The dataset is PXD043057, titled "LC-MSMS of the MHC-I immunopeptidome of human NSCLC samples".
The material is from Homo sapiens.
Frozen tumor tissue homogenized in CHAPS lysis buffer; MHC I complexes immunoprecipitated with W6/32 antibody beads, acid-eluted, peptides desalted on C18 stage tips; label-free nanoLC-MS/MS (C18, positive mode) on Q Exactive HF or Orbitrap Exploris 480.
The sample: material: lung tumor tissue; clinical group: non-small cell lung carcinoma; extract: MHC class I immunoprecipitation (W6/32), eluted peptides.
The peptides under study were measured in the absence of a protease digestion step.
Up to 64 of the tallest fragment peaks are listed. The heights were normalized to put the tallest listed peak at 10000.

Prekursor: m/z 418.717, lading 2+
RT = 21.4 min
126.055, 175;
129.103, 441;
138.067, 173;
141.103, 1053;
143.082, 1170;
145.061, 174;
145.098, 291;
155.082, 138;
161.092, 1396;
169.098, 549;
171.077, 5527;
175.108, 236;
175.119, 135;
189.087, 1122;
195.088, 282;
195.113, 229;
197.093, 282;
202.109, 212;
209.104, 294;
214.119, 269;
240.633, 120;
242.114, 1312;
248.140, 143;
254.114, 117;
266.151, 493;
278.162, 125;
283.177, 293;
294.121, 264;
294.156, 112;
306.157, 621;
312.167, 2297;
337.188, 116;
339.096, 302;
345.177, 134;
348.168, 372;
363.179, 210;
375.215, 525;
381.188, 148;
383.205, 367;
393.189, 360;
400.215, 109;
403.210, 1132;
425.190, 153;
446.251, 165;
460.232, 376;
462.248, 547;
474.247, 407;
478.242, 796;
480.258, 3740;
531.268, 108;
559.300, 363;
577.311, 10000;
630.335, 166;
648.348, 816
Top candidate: STAPPAHGV - 99%
Molecular formula: C36H57N11O12 | Calculated monoisotopic mass: 835.4188 Da | Bond coverage: 6 of 8 | Precursor neutral mass: 835.419 Da | Residues whose order the peaks leave open: S1-T2, G8-V9
Peak identities:
126.055, 175 "?";
129.103, 441 "?";
138.067, 173 "?";
141.103, 1053 "internal-AP-28";
143.082, 1170 "?";
145.061, 174 "?";
145.098, 291 "?";
155.082, 138 "?";
161.092, 1396 "a2";
169.098, 549 "internal-AP";
171.077, 5527 "b2-18";
175.108, 236 "y2";
175.119, 135 "?";
189.087, 1122 "b2";
195.088, 282 "internal-HG";
195.113, 229 "internal-PP";
197.093, 282 "?";
202.109, 212 "?";
209.104, 294 "internal-AH";
214.119, 269 "?";
240.633, 120 "y5^2+";
242.114, 1312 "b3-18";
248.140, 143 "?";
254.114, 117 "?";
266.151, 493 "internal-APP";
278.162, 125 "?";
283.177, 293 "?";
294.121, 264 "?";
294.156, 112 "y3-18";
306.157, 621 "internal-PAH";
312.167, 2297 "y3";
337.188, 116 "internal-APPA";
339.096, 302 "?";
345.177, 134 "?";
348.168, 372 "?";
363.179, 210 "internal-PAHG";
375.215, 525 "?";
381.188, 148 "?";
383.205, 367 "y4";
393.189, 360 "?";
400.215, 109 "?";
403.210, 1132 "internal-PPAH";
425.190, 153 "?";
446.251, 165 "?";
460.232, 376 "internal-PPAHG";
462.248, 547 "?";
474.247, 407 "?";
478.242, 796 "?";
480.258, 3740 "y5";
531.268, 108 "?";
559.300, 363 "?";
577.311, 10000 "y6";
630.335, 166 "?";
648.348, 816 "y7"